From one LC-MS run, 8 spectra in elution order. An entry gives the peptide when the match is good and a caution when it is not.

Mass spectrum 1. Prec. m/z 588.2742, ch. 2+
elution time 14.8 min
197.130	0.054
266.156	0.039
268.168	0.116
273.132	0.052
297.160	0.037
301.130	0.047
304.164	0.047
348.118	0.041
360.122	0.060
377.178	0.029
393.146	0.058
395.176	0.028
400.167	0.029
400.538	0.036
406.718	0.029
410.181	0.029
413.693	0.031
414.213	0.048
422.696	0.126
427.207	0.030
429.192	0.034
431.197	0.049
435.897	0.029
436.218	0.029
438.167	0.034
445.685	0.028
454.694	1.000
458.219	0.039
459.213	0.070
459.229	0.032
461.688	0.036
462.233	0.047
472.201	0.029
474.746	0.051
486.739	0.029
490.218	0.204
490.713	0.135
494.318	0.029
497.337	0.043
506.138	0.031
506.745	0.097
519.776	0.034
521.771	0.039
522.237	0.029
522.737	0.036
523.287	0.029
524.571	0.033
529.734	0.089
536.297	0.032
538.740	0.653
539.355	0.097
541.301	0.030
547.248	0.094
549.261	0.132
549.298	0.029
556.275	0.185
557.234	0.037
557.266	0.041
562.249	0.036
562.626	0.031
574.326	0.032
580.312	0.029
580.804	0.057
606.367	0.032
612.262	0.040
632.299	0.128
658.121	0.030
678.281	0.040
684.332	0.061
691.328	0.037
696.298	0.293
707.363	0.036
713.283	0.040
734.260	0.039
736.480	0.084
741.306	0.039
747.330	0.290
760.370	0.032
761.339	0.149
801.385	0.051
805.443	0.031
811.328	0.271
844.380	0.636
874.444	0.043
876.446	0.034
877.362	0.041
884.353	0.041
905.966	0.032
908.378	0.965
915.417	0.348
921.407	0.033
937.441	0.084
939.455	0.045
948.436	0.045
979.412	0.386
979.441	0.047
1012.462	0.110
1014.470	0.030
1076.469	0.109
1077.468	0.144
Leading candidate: VPAPDM[Oxidation]STGER - 0.99
What each peak is: 197.130 is b2, 268.168 is b3, 304.164 is y2, 360.122 is internal-PDM[Oxidation], 393.146 is internal-M[Oxidation]STG, 422.696 is y8-CH4SO^2+, 445.685 is y8-H2O^2+, 454.694 is y8^2+, 462.233 is y4, 490.218 is y9^2+, 529.734 is y10-H2O^2+, 538.740 is y10^2+, 549.261 is y5, 556.275 is precursor-CH4SO^2+, 632.299 is y6-CH4SO, 678.281 is y6-H2O, 696.298 is y6, 747.330 is y7-CH4SO, 811.328 is y7, 844.380 is y8-CH4SO, 908.378 is y8, 915.417 is y9-CH4SO, 979.412 is y9, 1076.469 is y10, 1077.468 is y10 M+1

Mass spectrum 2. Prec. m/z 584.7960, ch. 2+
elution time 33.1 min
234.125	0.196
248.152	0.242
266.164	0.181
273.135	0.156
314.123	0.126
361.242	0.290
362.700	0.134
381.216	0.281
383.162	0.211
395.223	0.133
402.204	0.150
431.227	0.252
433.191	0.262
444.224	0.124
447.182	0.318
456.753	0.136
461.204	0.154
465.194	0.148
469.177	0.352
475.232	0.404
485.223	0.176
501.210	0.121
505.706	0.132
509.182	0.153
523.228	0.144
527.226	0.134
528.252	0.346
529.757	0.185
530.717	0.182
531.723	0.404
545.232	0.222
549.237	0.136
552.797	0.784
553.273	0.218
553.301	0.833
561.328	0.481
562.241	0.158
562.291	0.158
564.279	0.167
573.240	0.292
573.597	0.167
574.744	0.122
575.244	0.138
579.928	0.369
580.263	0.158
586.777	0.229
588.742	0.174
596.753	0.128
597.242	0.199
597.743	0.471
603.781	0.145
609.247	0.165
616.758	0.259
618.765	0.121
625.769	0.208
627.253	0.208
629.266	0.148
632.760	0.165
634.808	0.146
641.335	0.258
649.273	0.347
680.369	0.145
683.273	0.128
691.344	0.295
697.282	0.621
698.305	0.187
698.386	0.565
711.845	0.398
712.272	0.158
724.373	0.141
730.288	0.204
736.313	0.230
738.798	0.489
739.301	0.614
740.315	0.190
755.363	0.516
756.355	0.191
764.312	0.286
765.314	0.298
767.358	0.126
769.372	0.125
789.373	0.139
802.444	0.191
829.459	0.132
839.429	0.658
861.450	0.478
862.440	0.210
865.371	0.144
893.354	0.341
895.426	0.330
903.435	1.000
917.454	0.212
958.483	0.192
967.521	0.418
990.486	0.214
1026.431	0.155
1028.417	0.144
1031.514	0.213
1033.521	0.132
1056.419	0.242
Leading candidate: HKFDLM[Oxidation]YAK - 0.60
What each peak is: 248.152 is b2-H2O, 266.164 is b2, 381.216 is y3, 395.223 is b3-H2O, 528.252 is b4, 641.335 is b5, 724.373 is b6-CH4SO, 756.355 is y6, 839.429 is y7-CH4SO, 903.435 is y7, 967.521 is y8-CH4SO, 1031.514 is y8

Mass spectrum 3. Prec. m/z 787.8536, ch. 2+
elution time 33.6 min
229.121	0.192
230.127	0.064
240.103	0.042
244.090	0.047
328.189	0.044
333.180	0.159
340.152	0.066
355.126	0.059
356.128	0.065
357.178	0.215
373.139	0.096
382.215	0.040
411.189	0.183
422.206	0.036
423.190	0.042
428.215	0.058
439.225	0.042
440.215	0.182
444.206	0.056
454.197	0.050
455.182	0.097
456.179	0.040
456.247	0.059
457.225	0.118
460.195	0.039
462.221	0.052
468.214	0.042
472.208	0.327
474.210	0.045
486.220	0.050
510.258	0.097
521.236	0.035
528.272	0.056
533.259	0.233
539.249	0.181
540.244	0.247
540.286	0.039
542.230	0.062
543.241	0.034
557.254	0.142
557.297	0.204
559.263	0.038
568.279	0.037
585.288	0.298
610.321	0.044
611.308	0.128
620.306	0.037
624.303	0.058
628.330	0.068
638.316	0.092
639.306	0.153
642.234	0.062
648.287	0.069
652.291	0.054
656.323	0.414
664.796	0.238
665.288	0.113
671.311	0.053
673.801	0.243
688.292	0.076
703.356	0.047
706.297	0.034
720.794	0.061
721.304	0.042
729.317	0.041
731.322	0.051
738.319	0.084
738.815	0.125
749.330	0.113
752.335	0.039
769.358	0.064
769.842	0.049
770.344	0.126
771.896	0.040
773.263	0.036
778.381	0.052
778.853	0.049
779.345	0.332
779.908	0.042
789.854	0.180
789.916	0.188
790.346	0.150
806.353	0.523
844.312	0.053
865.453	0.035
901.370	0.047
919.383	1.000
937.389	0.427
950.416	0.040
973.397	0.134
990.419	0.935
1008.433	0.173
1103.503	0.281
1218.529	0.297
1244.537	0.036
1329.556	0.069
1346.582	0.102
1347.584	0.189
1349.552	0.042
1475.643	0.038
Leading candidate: no confident match

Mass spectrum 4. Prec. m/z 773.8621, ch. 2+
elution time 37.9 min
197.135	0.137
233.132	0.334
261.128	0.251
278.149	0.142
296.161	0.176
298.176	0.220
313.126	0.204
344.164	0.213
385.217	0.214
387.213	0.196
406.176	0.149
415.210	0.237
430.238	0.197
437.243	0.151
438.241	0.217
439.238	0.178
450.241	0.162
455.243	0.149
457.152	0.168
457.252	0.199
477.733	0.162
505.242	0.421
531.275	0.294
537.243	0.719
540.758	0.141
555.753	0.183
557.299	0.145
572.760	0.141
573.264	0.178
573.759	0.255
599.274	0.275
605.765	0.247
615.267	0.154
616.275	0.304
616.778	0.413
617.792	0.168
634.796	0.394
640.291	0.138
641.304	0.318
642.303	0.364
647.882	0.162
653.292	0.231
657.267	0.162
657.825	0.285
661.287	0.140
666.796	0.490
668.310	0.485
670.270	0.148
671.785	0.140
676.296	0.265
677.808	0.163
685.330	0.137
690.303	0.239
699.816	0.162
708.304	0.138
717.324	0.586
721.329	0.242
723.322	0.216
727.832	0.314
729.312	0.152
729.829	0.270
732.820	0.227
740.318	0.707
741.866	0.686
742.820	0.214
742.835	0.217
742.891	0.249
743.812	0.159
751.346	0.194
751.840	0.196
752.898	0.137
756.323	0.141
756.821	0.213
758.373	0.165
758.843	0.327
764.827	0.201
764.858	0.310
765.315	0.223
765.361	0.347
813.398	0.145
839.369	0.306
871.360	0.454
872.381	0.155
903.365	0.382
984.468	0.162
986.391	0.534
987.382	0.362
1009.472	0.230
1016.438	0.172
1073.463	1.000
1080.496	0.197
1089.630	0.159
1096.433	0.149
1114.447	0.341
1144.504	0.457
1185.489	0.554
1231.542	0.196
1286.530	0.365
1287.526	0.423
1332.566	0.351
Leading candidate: LTTSAGIM[Oxidation]DHEEAR - 0.99
What each peak is: 298.176 is b3-H2O, 505.242 is y9-CH4SO^2+, 531.275 is b6, 537.243 is y9^2+, 540.758 is y10-CH4SO^2+, 572.760 is y10^2+, 573.264 is y10^2+ M+1, 616.275 is y11^2+, 616.778 is y11^2+ M+1, 634.796 is y12-CH4SO^2+, 641.304 is y5, 666.796 is y12^2+, 677.808 is b13-H2O^2+, 708.304 is y13-H2O^2+, 717.324 is y13^2+, 741.866 is precursor-CH4SO^2+, 756.323 is y6, 764.858 is precursor-H2O^2+, 765.361 is precursor-NH3^2+, 839.369 is y7-CH4SO, 903.365 is y7, 1009.472 is y9-CH4SO, 1016.438 is y8, 1073.463 is y9, 1144.504 is y10, 1231.542 is y11, 1332.566 is y12

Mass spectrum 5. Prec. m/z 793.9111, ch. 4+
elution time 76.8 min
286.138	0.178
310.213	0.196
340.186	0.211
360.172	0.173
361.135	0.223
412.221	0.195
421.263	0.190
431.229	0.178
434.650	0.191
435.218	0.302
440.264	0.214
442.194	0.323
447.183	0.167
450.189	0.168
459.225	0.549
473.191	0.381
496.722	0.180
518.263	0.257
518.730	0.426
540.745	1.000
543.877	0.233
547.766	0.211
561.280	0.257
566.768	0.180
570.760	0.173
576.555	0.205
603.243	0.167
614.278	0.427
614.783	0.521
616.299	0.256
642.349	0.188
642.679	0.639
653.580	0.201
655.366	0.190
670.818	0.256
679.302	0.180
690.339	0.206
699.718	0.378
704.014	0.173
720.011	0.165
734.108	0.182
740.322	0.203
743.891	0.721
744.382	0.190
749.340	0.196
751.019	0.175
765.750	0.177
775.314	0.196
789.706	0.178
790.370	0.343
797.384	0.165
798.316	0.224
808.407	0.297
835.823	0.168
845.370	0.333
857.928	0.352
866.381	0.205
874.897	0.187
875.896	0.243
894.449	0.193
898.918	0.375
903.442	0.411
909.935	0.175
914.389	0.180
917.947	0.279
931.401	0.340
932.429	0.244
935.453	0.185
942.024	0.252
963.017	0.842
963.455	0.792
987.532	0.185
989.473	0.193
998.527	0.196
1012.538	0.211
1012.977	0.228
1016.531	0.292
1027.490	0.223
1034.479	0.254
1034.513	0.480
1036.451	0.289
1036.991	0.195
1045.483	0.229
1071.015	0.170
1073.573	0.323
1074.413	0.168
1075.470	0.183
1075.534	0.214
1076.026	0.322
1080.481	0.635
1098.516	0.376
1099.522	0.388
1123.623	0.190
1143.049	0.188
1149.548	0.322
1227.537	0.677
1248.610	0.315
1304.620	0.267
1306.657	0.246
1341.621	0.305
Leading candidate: YASIC[Propionamide]QQNGIVPIVEPEILPD[Dehydrated]GDHDLKR - 0.10; or YASIC[Propionamide]QQNGIVPIVEPEILPDGDHD[Dehydrated]LKR - 0.10; or YASIC[Propionamide]QQNGIVPIVEPEILPDGD[Dehydrated]HDLKR - 0.10
What each peak is, assuming the first: 435.218 is b4, 642.349 is y17^3+, 743.891 is y13^2+, 808.407 is y14^2+, 857.928 is y15^2+, 963.017 is y17^2+, 1012.538 is y18^2+, 1034.513 is y9, 1036.451 is b9, 1149.548 is b10, 1248.610 is b11

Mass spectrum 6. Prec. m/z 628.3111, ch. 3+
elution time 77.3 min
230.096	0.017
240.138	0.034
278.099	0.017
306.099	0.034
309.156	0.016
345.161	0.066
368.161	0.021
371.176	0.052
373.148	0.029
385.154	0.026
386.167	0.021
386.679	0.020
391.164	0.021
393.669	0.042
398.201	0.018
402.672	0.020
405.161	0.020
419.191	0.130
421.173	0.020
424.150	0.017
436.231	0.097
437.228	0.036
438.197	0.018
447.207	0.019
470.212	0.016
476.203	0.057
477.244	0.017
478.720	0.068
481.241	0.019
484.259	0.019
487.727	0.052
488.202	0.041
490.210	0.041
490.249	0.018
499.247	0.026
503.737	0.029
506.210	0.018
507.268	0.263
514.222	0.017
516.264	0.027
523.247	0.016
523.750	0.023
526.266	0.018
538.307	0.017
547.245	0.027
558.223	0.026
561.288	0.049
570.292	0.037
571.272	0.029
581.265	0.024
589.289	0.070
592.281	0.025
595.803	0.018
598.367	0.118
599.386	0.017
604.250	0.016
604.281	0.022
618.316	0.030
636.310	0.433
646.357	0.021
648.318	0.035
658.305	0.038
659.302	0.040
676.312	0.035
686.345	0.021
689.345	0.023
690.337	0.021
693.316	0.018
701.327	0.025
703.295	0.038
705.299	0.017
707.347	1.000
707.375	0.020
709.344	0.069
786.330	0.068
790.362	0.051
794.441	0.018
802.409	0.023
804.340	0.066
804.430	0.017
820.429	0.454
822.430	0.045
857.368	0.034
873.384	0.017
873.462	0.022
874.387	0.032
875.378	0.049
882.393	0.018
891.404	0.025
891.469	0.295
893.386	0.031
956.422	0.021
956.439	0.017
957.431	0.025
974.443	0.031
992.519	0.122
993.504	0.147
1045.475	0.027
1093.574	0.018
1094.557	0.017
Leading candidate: AVC[Propionamide]MLSNTTAIAEAW[Trp->Kynurenin]AR - 0.85
What each peak is: 345.161 is b3, 391.164 is internal-EAW[Trp->Kynurenin], 405.161 is internal-VC[Propionamide]M, 436.231 is y3, 437.228 is y8-H2O^2+, 476.203 is b4, 490.249 is y4-NH3, 506.210 is internal-C[Propionamide]MLS, 507.268 is y4, 561.288 is a5, 571.272 is b5-H2O, 589.289 is b5, 595.803 is y11-NH3^2+, 636.310 is y5, 648.318 is a6, 658.305 is b6-H2O, 676.312 is b6, 689.345 is y6-H2O, 707.347 is y6, 790.362 is b7, 802.409 is y7-H2O, 820.429 is y7, 873.384 is b8-H2O, 873.462 is y8-H2O, 874.387 is b8-NH3, 891.404 is b8, 891.469 is y8, 974.443 is b9-H2O, 992.519 is y9, 1045.475 is b10-H2O, 1093.574 is y10

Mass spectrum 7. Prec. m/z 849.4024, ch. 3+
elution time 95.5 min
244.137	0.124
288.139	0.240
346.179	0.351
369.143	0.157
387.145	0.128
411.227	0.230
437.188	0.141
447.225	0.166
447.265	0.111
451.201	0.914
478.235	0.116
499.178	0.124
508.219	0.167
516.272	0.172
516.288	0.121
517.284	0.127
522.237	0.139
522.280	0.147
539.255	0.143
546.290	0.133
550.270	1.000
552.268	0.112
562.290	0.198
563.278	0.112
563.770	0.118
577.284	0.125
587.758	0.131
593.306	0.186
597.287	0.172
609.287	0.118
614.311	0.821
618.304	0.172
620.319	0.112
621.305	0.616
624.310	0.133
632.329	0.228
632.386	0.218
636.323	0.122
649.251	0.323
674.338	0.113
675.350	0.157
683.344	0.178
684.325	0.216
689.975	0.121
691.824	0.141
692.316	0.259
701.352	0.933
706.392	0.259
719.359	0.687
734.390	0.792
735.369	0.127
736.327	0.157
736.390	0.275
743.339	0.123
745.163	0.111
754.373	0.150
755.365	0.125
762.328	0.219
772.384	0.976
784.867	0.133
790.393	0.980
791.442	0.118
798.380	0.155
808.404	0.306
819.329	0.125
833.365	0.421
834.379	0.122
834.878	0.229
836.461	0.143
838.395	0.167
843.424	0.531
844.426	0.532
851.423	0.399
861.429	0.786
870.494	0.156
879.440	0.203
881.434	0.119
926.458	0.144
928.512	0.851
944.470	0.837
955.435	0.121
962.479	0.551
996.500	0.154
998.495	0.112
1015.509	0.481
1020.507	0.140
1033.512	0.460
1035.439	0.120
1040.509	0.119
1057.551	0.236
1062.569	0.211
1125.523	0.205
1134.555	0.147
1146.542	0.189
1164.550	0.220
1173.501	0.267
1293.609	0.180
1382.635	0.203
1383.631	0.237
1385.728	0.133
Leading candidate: none found

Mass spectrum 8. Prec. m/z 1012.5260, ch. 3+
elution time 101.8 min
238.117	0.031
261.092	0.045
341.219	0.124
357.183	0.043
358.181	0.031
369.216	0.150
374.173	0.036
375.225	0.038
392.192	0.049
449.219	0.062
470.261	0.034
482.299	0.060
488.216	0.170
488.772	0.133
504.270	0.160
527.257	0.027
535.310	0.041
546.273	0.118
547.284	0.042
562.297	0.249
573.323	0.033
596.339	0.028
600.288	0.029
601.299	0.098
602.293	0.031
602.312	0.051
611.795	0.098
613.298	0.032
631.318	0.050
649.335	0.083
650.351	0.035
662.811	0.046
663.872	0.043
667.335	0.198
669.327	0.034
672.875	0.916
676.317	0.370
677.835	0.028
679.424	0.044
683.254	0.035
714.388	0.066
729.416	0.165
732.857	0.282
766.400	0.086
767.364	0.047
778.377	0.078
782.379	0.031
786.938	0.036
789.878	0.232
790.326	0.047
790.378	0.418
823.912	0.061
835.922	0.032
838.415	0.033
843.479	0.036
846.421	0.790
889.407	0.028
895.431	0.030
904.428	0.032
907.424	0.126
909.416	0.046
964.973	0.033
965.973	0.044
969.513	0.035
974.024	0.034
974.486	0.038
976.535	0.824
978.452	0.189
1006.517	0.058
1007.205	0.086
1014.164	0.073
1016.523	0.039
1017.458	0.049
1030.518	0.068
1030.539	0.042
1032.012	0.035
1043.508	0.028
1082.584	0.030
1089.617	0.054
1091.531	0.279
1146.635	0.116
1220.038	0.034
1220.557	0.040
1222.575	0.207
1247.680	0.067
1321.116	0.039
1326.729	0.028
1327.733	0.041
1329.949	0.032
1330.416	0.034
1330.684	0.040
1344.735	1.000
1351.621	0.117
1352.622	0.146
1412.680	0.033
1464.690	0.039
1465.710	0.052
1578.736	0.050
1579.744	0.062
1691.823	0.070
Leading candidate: [Delta:H(2)C(2)]-HVEGLSEEAIMELNLPTGIPIVYELDK - 0.45
What each peak is: 261.092 is internal-ME, 341.219 is internal-LNL, 369.216 is internal-LPTG, 374.173 is internal-IME, 375.225 is y3, 392.192 is b3, 449.219 is b4, 470.261 is internal-ELNL, 488.216 is internal-MELN, 488.772 is y8^2+, 504.270 is y4, 546.273 is b10^2+, 562.297 is b5, 611.795 is b11^2+, 631.318 is b6-H2O, 649.335 is b6, 663.872 is y12-H2O^2+, 667.335 is y5, 672.875 is y12^2+, 676.317 is b12^2+, 729.416 is y13^2+, 732.857 is b13^2+, 766.400 is y6, 778.377 is b7, 789.878 is b14^2+, 790.378 is b14^2+ M+1, 846.421 is b15^2+, 889.407 is b8-H2O, 907.424 is b8, 964.973 is b18-H2O^2+, 976.535 is y8, 978.452 is b9, 1006.517 is precursor-H2O^3+, 1030.518 is b19^2+, 1089.617 is y9, 1091.531 is b10, 1146.635 is y10, 1222.575 is b11, 1247.680 is y11, 1326.729 is y12-H2O, 1327.733 is y12-NH3, 1344.735 is y12, 1351.621 is b12, 1352.622 is b12 M+1, 1464.690 is b13, 1578.736 is b14, 1579.744 is b14 M+1, 1691.823 is b15

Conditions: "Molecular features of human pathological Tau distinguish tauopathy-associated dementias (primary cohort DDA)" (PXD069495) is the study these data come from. Origin (species): Homo sapiens. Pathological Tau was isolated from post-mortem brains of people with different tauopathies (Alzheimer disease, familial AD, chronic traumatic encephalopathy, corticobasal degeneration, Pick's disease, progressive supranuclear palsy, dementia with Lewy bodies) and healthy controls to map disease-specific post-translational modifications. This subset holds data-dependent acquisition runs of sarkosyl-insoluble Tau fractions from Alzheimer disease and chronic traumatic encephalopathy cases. Recorded for this sample: material: cerebral cortex; clinical group: chronic traumatic encephalopathy; extract: sarkosyl-insoluble fraction. Cleavage enzyme: trypsin. Which instrument? timsTOF Pro.